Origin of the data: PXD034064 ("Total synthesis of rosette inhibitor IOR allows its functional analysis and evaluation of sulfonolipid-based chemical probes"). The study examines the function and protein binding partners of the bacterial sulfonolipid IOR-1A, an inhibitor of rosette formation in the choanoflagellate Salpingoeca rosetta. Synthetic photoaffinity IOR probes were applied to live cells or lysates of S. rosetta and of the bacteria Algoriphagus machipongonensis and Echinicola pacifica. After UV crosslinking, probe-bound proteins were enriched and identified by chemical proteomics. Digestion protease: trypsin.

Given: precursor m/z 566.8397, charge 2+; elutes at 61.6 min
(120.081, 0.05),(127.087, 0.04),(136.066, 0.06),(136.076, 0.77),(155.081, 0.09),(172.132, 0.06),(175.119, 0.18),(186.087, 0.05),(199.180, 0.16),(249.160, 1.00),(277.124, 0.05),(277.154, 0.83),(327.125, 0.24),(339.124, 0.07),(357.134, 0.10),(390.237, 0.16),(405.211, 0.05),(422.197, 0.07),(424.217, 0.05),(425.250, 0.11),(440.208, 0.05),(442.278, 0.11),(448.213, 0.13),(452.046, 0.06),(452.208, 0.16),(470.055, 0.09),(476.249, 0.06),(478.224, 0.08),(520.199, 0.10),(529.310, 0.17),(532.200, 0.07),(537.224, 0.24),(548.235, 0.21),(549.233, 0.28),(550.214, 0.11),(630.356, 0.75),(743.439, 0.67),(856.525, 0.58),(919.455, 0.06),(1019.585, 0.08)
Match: LYLITSPAVR
Probability correct: 0.99
Mods: none | Elemental formula: C53H89N13O14 | Calculated monoisotopic mass: 1131.6652 Da | Explained intensity: 66% | Source protein: isoleucine--tRNA ligase (PTSG_12343, F2UBS1) | Protein positions: 737-746 | Measured neutral mass: 1131.665 Da | Order not fixed by the main ion series: P7-V9
Fragment ions:
136.08: imm(Y)
175.12: y1
249.16: a2
277.15: b2
390.24: b3
425.25: y4-NH3
442.28: y4
529.31: y5
630.36: y6
743.44: y7
856.53: y8
1019.59: y9